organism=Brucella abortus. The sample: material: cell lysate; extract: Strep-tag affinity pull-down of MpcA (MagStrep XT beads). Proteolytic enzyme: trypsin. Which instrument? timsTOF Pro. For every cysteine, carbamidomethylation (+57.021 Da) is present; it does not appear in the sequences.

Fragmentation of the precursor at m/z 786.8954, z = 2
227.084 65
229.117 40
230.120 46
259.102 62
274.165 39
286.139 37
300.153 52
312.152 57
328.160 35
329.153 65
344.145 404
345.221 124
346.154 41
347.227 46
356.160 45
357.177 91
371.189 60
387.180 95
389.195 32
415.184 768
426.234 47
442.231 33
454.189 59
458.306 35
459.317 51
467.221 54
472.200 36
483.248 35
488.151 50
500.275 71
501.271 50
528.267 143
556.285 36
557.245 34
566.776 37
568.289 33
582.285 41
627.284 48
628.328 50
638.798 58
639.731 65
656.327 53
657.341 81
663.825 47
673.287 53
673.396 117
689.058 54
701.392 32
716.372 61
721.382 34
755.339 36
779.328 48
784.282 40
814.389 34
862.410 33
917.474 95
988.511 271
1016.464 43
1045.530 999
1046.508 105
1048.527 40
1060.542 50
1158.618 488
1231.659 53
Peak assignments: y(3) +IGR = 345.221, y(4) +I = 458.306, y(6) +QS = 673.396, y(8) +ED = 917.474, y(9) +A = 988.511, y(10) +G = 1045.530, y(11) +I = 1158.618, b(2) +DI = 229.117, b(3) +D = 344.145, b(4) +A = 415.184, b(5) +I = 528.267, b(7) +GA = 656.327, y(13)-18^2 = 663.825, a(5) = 500.275, a(7) = 628.328, int(DAIG) = 357.177
Best match: DIDAIGAEDQSIIGR - 99%
Modified residues: none
Elemental formula: C65H109N19O26
Share of listed intensity explained: 62%
Cleavages seen: 9 of 14
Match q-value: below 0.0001
Protein match: ADP/GDP-polyphosphate phosphotransferase (BruAb1_0323, Q57F61)
Location: 288-302
Taxon: Brucella abortus
Observed mass: 1571.776 Da